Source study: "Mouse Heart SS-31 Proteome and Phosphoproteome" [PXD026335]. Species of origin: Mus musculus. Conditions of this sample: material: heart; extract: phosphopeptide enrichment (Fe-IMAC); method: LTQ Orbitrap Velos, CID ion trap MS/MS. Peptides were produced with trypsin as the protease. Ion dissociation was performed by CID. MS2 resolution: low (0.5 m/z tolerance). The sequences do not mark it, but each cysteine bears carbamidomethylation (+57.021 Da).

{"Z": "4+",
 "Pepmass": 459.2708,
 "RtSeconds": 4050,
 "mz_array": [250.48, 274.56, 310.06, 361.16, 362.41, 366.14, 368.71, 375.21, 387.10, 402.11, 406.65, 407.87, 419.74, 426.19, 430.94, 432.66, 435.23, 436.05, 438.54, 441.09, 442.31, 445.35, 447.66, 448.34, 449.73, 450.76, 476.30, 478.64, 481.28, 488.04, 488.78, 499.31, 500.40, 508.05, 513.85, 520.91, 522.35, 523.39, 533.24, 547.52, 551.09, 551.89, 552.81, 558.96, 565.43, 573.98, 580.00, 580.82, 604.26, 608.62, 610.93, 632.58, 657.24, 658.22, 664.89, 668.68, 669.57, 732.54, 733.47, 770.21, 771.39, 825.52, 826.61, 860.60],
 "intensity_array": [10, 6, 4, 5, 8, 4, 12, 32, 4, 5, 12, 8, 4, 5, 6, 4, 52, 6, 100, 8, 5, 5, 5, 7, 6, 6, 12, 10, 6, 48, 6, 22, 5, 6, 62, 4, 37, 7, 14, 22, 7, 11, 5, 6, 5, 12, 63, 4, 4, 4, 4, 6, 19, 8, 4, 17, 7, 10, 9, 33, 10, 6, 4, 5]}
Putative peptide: PPTPEPLKVTFKPQVR
Confidence in the match: 0.99
Chemical formula: C86H140N22O22; Calculated monoisotopic mass: 1833.0513 Da; Precursor mass error: +1.5 ppm; Protein match: Caveolae-associated protein 4 (Cavin4, A2AMM0); Termini: one end was not made by the enzyme; Stretches of unproven order: P4-E5, V9-K12, Q14-R16
Identified fragments:
* 250.48 = y_4++
* 375.21 = b_4-H2O
* 430.94 = b_8++
* 438.54 = y_11+++ or y_7++
* 478.64 = b_13+++
* 488.04 = y_8++
* 499.31 = y_4
* 500.40 = y_4 isotope
* 513.85 = y_13+++
* 522.35 = b_5
* 523.39 = b_5 isotope
* 547.52 = y_14+++
* 551.89 = y_9++
* 580.00 = y_15+++
* 608.62 = y_10++
* 657.24 = y_11++
* 668.68 = b_12++
* 732.54 = b_7
* 770.21 = y_13++
* 860.60 = b_8